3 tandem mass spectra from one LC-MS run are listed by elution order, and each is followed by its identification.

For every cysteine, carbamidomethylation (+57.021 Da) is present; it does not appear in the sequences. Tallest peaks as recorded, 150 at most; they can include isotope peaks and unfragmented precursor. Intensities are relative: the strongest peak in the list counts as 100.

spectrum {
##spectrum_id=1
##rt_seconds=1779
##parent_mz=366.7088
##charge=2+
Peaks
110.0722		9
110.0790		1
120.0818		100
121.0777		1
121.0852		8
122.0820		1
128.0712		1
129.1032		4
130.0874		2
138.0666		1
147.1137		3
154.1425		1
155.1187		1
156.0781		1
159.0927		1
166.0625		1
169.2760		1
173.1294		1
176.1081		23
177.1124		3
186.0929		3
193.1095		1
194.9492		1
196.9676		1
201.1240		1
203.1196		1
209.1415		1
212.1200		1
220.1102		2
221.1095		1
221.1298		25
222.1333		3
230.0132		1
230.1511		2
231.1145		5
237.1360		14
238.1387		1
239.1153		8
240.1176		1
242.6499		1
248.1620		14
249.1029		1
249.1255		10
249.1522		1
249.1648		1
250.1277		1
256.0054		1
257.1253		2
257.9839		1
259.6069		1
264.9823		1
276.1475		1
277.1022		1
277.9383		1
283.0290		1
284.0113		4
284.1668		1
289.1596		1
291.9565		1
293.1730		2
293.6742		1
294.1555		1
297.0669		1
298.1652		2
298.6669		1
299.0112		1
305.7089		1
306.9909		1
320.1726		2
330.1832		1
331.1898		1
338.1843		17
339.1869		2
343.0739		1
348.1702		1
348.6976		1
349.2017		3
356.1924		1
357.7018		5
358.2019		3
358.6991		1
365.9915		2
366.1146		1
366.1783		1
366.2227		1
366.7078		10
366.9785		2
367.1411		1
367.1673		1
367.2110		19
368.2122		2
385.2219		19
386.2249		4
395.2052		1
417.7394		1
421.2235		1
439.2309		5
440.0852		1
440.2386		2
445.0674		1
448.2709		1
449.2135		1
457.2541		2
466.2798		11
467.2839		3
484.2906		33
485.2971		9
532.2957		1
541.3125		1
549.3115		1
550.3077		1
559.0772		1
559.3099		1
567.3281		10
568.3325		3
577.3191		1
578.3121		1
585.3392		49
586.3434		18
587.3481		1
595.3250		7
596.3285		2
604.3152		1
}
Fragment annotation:
y(1) +K 147.1137
y(2) +T 248.1620
y(3) +H 385.2219
y(4) +V 484.2906
y(4)++ 242.6499
y(5) +T 585.3392
y(5)++ 293.1730
b(2) +FT 249.1255
y(1)-H2O 129.1032
y(1)-NH3 130.0874
y(2)-H2O 230.1511
y(3)-H2O 367.2110
y(4)-H2O 466.2798
y(5)-H2O 567.3281
y(5)-H2O++ 284.1668
b(2)-H2O 231.1145
b(3)-H2O 330.1832
a(2) 221.1298
precursor-H2O++ 357.7018
precursor++ 366.7078
internal-TV-CO 173.1294
internal-TV 201.1240
internal-VH-CO 209.1415
internal-VH 237.1360
internal-HT 239.1153
internal-TVH-H2O 320.1726
internal-TVH 338.1843
internal-TVHT 439.2309
imm(H) 110.0722
imm(F) 120.0818
imm(F) iso1 121.0852
a(2) iso1 222.1333
internal-VH iso1 238.1387
internal-HT iso1 240.1176
b(2) iso1 250.1277
y(5)++ iso1 293.6742
b(3)-H2O iso1 331.1898
internal-TVH iso1 339.1869
precursor-H2O++ iso1 358.2019
y(3)-H2O iso1 368.2122
y(3) iso1 386.2249
internal-TVHT iso1 440.2386
y(4)-H2O iso1 467.2839
y(4) iso1 485.2971
y(5)-H2O iso1 568.3325
y(5) iso1 586.3434
y(5) iso2 587.3481
First choice: FTVHTK
Confidence: confident
PTMs: none; Chemical formula: C34H53N9O9; Mass error: +8.8 ppm; Precursor neutral mass: 731.403 Da

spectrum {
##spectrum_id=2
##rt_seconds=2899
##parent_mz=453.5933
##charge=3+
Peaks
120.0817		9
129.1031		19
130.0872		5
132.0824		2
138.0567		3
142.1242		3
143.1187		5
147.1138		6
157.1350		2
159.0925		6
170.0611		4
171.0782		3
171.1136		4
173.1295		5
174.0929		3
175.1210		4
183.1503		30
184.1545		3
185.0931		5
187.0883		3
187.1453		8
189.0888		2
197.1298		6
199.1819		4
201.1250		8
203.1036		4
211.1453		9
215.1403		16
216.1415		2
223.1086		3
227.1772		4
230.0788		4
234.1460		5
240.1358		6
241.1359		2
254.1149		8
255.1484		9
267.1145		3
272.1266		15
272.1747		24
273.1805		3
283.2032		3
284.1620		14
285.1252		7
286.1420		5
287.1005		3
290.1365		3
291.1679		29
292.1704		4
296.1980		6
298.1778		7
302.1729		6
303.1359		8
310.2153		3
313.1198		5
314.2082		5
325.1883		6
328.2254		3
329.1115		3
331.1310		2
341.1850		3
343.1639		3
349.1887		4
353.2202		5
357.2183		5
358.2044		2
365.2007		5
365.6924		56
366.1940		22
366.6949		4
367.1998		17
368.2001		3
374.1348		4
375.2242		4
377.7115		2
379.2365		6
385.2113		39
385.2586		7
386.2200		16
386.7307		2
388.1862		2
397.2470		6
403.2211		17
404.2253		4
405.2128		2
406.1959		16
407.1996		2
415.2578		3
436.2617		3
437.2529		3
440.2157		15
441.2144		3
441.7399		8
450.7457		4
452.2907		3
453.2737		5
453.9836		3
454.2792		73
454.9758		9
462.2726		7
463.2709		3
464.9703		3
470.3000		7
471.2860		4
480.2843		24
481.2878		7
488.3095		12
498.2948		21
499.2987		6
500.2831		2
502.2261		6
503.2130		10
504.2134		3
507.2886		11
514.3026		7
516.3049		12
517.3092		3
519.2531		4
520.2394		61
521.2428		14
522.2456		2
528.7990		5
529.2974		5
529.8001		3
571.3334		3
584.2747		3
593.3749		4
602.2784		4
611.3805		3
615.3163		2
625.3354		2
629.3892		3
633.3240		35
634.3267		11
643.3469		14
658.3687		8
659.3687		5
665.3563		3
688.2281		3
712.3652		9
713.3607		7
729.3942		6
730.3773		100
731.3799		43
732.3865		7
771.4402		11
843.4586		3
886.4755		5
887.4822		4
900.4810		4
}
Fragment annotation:
y(1) +K 147.1138
y(2) +S 234.1460
y(3) +G 291.1679
y(4) +N[+0.9840] 406.1959
y(5) +N 520.2394
y(6) +I 633.3240
y(7) +P 730.3773
y(7)++ 365.6924
y(8) +L 843.4586
b(2) +IT 215.1403
b(4) +TS 403.2211
b(5) +L 516.3049
b(6) +L 629.3892
y(1)-H2O 129.1031
y(1)-NH3 130.0872
y(4)-H2O 388.1862
y(5)-H2O 502.2261
y(5)-NH3 503.2130
y(6)-H2O 615.3163
y(7)-H2O 712.3652
b(2)-H2O 197.1298
b(3)-H2O 298.1778
b(4)-H2O 385.2113
b(5)-H2O 498.2948
b(6)-H2O 611.3805
a(2) 187.1453
a(4) 375.2242
a(5) 488.3095
internal-TS-H2O 171.0782
internal-SL-CO 173.1295
internal-LP-CO 183.1503
internal-TT-H2O 185.0931
internal-TS 189.0888
internal-LL-CO 199.1819
internal-SL 201.1250
internal-TT 203.1036
internal-LP 211.1453
internal-LL 227.1772
internal-NN[+0.9840] 230.0788
internal-TTS-H2O 272.1266
internal-TSL-H2O 284.1620
internal-NN[+0.9840]G 287.1005
internal-TTS 290.1365
internal-SLL-H2O 296.1980
internal-TSL 302.1729
internal-SLL 314.2082
internal-PIN 325.1883
internal-INN[+0.9840] 343.1639
internal-NN[+0.9840]GS 374.1348
internal-TSLL 415.2578
internal-PINN[+0.9840] 440.2157
internal-PINN[+0.9840]GS 584.2747
internal-LP-CO iso1 184.1545
b(2) iso1 216.1415
y(3) iso1 292.1704
y(7)++ iso1 366.1940
y(7)++ iso2 366.6949
b(4) iso1 404.2253
y(4) iso1 407.1996
b(5)-H2O iso1 499.2987
y(5)-NH3 iso1 504.2134
b(5) iso1 517.3092
y(5) iso1 521.2428
y(5) iso2 522.2456
y(6) iso1 634.3267
y(7) iso1 731.3799
y(7) iso2 732.3865
First choice: ITTSLLPINN[+0.9840]GSK
Confidence: confident
PTMs: deamidation on N10; Chemical formula: C59H103N15O21; Mass error: +9.4 ppm; From protein: Sorting nexin-1 (SNX1, Q13596); Precursor neutral mass: 1357.758 Da

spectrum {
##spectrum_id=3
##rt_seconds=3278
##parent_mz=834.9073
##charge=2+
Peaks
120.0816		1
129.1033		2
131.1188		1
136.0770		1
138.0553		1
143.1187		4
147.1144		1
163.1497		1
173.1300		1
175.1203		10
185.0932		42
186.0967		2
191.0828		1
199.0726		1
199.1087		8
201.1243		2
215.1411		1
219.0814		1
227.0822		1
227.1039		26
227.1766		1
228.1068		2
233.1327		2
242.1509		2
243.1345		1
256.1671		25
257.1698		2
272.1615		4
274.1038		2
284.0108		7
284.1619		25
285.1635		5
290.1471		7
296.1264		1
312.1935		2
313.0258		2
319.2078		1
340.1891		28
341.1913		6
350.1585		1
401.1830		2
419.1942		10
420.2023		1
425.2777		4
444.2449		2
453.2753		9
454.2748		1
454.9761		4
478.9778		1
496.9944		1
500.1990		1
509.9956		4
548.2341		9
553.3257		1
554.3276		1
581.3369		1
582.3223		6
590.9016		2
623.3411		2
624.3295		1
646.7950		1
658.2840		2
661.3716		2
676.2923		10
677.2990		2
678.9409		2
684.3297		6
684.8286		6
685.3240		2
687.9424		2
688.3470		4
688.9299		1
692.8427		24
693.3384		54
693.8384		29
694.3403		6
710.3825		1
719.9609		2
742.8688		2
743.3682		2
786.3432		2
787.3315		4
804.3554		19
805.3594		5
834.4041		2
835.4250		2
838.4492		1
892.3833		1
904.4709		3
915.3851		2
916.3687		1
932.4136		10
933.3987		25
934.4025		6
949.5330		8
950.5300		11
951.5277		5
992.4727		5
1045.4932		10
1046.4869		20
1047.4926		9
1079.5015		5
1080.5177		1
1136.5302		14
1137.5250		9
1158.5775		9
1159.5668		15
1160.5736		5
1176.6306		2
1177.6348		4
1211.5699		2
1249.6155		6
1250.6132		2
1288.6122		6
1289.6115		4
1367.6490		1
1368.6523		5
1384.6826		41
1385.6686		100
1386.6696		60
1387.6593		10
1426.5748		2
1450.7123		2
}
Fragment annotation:
y(1) +R 175.1203
y(2) +D 290.1471
y(3) +E 419.1942
y(4) +E 548.2341
y(5) +Q 676.2923
y(6) +Q 804.3554
y(7) +Q 932.4136
y(8) +L 1045.4932
y(9) +L 1158.5775
y(11) +PE 1384.6826
y(11)++ 692.8427
b(6) 624.3295
y(3)-H2O 401.1830
y(5)-H2O 658.2840
y(6)-H2O 786.3432
y(6)-NH3 787.3315
y(7)-NH3 915.3851
y(11)-NH3 1367.6490
y(11)-NH3++ 684.3297
internal-PEL 340.1891
internal-PELL 453.2753
internal-PELLQ 581.3369
internal-PEL iso1 341.1913
internal-PELL iso1 454.2748
y(5) iso1 677.2990
y(11)-NH3++ iso1 684.8286
y(11)-NH3++ iso2 685.3240
y(6) iso1 805.3594
First choice: [+43.0058]-AAVPELLQQQEEDR
Confidence: fairly confident
PTMs: carbamylation on the N-terminus; Chemical formula: C69H113N21O27; Mass error: -6.8 ppm; From protein: Sorting nexin-5 (SNX5, Q9Y5X3); Precursor neutral mass: 1667.800 Da

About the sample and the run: Species of origin: Homo sapiens. Proteins were digested with trypsin. Dissociation method: HCD.